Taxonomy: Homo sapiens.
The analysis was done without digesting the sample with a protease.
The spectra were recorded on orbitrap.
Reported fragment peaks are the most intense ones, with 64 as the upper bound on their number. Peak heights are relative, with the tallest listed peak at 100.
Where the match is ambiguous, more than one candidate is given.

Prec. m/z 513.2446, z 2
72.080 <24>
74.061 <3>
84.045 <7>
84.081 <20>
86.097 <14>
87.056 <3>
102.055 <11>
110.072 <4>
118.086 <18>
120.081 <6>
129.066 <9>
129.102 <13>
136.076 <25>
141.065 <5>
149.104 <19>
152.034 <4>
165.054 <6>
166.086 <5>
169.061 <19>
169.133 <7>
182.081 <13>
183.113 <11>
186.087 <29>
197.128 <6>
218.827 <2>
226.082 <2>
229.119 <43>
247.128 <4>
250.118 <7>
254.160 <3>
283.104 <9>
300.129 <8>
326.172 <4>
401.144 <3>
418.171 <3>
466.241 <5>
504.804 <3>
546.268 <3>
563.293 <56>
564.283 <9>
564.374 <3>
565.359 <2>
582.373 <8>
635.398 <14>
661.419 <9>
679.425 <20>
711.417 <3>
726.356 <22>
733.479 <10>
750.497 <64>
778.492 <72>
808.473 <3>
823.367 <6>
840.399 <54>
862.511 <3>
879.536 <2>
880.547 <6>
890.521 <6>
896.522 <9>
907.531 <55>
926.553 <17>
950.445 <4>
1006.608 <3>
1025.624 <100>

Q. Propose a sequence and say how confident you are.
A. GQNYPRSGF
Certainty: 99%

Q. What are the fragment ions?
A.
ion	m/z
imm Q-17	84.05
imm N	87.06
imm F	120.08
imm Y	136.08
y1	166.09
b2-17	169.06
b2	186.09
b3-17	283.10
b3	300.13
y4	466.24
y5-17	546.27
y5	563.29
y6	726.36
y7-17	823.37
y7	840.40
y8-18	950.45

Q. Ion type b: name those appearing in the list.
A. b2 and b3.

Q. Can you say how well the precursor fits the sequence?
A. A theoretical m/z of 513.2436 puts the error at +2.0 ppm.